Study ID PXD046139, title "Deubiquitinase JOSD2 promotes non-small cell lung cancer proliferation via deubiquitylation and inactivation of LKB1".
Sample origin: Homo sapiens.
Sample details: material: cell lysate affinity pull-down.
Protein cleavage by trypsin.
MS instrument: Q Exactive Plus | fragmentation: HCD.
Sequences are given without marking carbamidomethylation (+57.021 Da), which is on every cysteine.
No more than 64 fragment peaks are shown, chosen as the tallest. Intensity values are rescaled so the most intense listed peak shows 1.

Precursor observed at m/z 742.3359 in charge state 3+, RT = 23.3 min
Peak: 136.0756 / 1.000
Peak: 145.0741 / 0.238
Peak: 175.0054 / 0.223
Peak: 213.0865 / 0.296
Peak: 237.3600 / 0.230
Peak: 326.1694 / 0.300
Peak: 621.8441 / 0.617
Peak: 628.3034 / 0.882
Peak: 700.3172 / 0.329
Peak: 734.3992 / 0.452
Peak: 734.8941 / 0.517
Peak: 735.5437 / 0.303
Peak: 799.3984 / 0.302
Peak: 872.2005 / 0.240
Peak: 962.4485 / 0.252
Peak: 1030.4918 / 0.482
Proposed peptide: REGGIDYQAGDTYVSTSDYK
Assignment confidence: weak
Identified fragments:
- 700.3172: y6+
- 799.3984: y7+ +V
- 962.4485: y8+ +Y
- 628.3034: b6+
- 136.0756: Y immonium